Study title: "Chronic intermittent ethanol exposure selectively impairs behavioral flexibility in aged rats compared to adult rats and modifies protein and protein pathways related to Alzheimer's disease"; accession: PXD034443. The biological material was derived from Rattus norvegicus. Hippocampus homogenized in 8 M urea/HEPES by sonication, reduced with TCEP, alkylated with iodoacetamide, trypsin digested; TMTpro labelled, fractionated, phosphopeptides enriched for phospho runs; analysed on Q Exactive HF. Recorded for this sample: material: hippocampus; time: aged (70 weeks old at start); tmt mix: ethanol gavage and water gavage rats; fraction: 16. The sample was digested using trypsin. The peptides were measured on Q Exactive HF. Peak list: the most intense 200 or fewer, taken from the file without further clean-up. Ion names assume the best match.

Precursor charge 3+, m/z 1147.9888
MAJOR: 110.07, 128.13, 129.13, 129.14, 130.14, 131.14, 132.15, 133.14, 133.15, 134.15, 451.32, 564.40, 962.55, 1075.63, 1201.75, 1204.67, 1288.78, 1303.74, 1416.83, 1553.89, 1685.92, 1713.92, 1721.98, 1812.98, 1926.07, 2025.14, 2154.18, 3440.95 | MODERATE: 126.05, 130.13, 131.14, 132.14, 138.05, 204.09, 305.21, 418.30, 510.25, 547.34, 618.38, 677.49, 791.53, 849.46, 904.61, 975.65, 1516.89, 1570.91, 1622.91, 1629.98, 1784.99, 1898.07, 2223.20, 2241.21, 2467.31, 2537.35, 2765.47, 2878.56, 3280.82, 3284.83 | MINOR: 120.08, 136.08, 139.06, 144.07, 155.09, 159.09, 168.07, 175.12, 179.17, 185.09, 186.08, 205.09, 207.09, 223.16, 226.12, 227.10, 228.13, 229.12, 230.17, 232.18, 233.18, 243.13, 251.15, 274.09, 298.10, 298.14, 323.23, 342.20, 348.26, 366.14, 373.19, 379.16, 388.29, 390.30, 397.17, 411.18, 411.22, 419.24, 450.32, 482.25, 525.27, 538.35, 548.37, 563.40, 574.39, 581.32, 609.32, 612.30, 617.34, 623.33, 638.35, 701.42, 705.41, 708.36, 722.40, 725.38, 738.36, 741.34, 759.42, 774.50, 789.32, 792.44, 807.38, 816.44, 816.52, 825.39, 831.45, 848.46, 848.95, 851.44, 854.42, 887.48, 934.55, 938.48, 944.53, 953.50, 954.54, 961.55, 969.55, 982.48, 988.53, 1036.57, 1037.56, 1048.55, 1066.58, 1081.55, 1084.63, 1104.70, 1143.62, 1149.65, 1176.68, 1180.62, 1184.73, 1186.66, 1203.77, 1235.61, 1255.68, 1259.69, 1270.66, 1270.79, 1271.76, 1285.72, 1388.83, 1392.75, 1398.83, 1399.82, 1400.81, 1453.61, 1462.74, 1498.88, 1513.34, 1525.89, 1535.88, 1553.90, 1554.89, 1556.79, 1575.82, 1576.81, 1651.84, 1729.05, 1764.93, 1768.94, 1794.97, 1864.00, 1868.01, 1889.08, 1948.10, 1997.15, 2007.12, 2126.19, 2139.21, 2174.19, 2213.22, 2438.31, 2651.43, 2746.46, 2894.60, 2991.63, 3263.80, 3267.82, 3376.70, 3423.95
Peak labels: 110.07 Imm-H; 128.13 tag reporter; 129.13 tag reporter; 129.14 tag reporter; 130.13 tag reporter; 130.14 tag reporter; 131.14 tag reporter; 131.14 tag reporter; 132.14 tag reporter; 132.15 tag reporter; 133.14 tag reporter; 133.15 tag reporter; 134.15 tag reporter; 185.09 int SP; 223.16 int LH-CO; 227.10 int PE; 228.13 int LN; 229.12 int EV; 243.13 int LE; 251.15 int LH; 298.10 int HC[+57.0215]; 298.14 int PEA; 305.21 cleaved tag; 342.20 int LEV; 373.19 int C[+57.0215]VL; 390.30 a1+; 397.17 int HC[+57.0215]V; 411.18 int LHC[+57.0215]; 411.22 int PEAL; 418.30 b1+; 451.32 y1+; 510.25 int VLHC[+57.0215]; 525.27 int PEALN; 547.34 b2+; 564.40 y2+; 618.38 b3+; 638.35 int PEALNI; 677.49 y3+; 705.41 b4+; 774.50 y4-NH3+; 791.53 y4+; 792.44 b5+; 831.45 b6-H2O+; 848.46 b13-H2O++; 848.95 b13-H2O++ isotope; 849.46 b6+; 904.61 y5+; 934.55 a7+; 944.53 b7-H2O+; 954.54 b15-H2O++; 962.55 b7+; 975.65 y6+; 1075.63 b8+; 1104.70 y7+; 1176.68 a9+; 1184.73 y8-NH3+; 1186.66 b9-H2O+; 1201.75 y8+; 1204.67 b9+; 1271.76 y9-NH3+; 1285.72 b10-H2O+; 1288.78 y9+; 1303.74 b10+; 1388.83 a11+; 1398.83 b11-H2O+; 1399.82 y10-H2O+; 1400.81 y10-H2O+ isotope; 1416.83 b11+; 1498.88 y11-H2O+; 1516.89 y11+; 1525.89 a12+; 1535.88 b12-H2O+; 1553.89 b12+; 1554.89 b12+ isotope; 1629.98 y12+; 1685.92 a13+; 1713.92 b13+; 1729.05 y13+; 1784.99 a14+; 1794.97 b14-H2O+; 1812.98 b14+; 1889.08 y14+; 1898.07 a15+; 1926.07 b15+; 1997.15 a16+; 2007.12 b16-H2O+; 2025.14 b16+; 2126.19 a17+; 2139.21 y16+; 2154.18 b17+; 2213.22 a18+; 2223.20 b18-H2O+; 2241.21 b18+; 2467.31 b20+; 2651.43 b22+; 2765.47 b23+; 2878.56 b24+; 2991.63 b25+
First choice: [+304.2071]-LEASSGILEVLHC[+57.0215]VLVESPEALNIIK[+304.2071] - 99%
Formula: C142[13C]14H263N33[15N]4O46S
Error: -0.1 ppm
Share of listed intensity explained: 80%
Bond coverage: 25 of 25
Source protein: Ryanodine receptor 2 (Ryr2, B0LPN4)
Residues: 558-583
Residues the ladder does not order: none